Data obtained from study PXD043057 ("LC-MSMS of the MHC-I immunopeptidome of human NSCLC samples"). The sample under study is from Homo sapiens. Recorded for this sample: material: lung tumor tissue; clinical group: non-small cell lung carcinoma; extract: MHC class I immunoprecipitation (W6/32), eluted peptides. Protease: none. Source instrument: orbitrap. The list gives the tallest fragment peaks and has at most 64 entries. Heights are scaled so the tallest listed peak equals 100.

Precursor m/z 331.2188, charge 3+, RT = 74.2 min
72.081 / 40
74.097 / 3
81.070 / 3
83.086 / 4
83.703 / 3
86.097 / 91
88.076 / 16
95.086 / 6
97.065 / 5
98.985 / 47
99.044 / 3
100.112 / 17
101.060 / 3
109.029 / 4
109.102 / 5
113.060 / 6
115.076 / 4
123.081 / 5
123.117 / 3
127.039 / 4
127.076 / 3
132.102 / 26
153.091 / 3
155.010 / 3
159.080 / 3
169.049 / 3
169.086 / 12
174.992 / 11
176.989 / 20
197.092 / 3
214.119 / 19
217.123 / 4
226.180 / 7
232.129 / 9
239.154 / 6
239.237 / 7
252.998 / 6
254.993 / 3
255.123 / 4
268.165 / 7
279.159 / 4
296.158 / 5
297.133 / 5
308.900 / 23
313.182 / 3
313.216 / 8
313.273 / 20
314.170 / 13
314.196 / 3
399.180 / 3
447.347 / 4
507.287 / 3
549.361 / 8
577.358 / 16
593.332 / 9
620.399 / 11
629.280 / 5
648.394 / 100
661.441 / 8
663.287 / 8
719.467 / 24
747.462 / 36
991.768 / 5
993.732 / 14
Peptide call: HRALVAVLL (good, 85%) / RGHLLAVLL (speculative, 5%)
More than one peptide fits the precursor and some of the fragments.
Elemental formula: C46H82N14O10
Calculated monoisotopic mass: 990.6338 Da
Error: +0.7 ppm
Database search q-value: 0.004
Source protein: Stalled ribosome sensor GCN1 (GCN1, Q92616)
Protein positions: 566-574
Precursor neutral mass: 990.635 Da
Order taken from the database: H1-V5
Peak assignments for the first candidate:
* 72.081 = imm(V)
* 86.097 = imm(L/I)
* 132.102 = y1
* 549.361 = a5
* 577.358 = b5
* 620.399 = a6
* 648.394 = b6
* 719.467 = a7
* 747.462 = b7